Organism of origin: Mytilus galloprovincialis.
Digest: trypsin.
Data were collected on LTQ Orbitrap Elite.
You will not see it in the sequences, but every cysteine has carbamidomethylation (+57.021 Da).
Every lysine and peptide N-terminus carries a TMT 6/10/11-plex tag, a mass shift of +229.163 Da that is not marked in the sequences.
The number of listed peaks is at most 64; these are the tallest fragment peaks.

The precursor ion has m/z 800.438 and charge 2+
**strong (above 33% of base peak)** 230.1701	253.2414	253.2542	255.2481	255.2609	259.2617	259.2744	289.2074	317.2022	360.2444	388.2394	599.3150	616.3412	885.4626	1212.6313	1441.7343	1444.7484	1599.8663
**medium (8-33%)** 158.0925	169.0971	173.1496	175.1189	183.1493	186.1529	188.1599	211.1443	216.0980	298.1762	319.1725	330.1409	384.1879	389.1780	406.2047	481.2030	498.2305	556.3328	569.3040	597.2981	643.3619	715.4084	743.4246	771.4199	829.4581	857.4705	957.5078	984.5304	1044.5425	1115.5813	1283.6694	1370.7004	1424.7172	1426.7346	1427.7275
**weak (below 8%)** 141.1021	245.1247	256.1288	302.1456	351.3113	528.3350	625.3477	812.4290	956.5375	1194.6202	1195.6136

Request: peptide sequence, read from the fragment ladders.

The neutral mass is 1598.861 Da for the 2+ precursor at m/z 800.438.

From the C-terminus, the y series, with water plus one proton (19.018) as its origin:
y1 175.1189: +156.1011 = R
y3 319.1725: +144.0536 = tentatively G + S, order unknown
y4 406.2047: +87.0322 = S
y6 616.3412: +210.1365 = tentatively L/I + P, order unknown
y7 715.4084: +99.0672 = V
y8 829.4581: +114.0497 = N
y9 957.5078: +128.0497 = Q
y10 1044.5425: +87.0347 = S
y11 1115.5813: +71.0388 = A
y12 1212.6313: +97.0500 = P
y13 1283.6694: +71.0381 = A
From the last y ion up to MH+: 316.20 = S with the terminal +229.16

For the b series, read from the N-terminus and start from a proton (1.007):
b1 317.2022: +316.1949 = S with the terminal +229.16
b2 388.2394: +71.0372 = A
b4 556.3328: +168.0934 = tentatively A + P, order unknown
b5 643.3619: +87.0291 = S
b6 771.4199: +128.0580 = Q
b7 885.4626: +114.0427 = N
b8 984.5304: +99.0678 = V

Putting the steps together: SAPASQNV(210.1365 Da)S(144.0536 Da)R. This is not a full sequence.

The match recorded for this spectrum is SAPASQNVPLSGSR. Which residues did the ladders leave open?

210.1365 Da is PL, whose residues add up to 210.137.
144.0536 Da is GS, whose residues add up to 144.053.
The peptide's calculated mass is 1598.858 Da.

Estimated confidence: 0.99
Ions assigned: int AP-CO = 141.10 | y(1)-NH3+ = 158.09 | int AP = 169.10 | y(1)+ = 175.12 | int PL-CO = 183.15 | int PL = 211.14 | int SQ = 216.10 | cleaved tag = 230.17 | y(2)-NH3+ = 245.12 | int PAS = 256.13 | a(1)+ = 289.21 | int PLS = 298.18 | y(3)-NH3+ = 302.15 | b(1)+ = 317.20 | y(3)+ = 319.17 | int SQN = 330.14 | a(2)+ = 360.24 | int PASQ = 384.19 | b(2)+ = 388.24 | y(4)-NH3+ = 389.18 | y(4)+ = 406.20 | int PASQN = 498.23 | a(4)+ = 528.34 | b(4)+ = 556.33 | int PASQNV = 597.30 | y(6)-NH3+ = 599.32 | y(6)+ = 616.34 | b(5)-H2O+ = 625.35 | b(5)+ = 643.36 | y(7)+ = 715.41 | a(6)+ = 743.42 | b(6)+ = 771.42 | y(8)-NH3+ = 812.43 | y(8)+ = 829.46 | a(7)+ = 857.47 | b(7)+ = 885.46 | a(8)+ = 956.54 | y(9)+ = 957.51 | b(8)+ = 984.53 | y(10)+ = 1044.54 | y(11)+ = 1115.58 | y(12)-H2O+ = 1194.62 | y(12)-NH3+ = 1195.61 | y(12)+ = 1212.63 | y(13)+ = 1283.67 | prec+ = 1599.87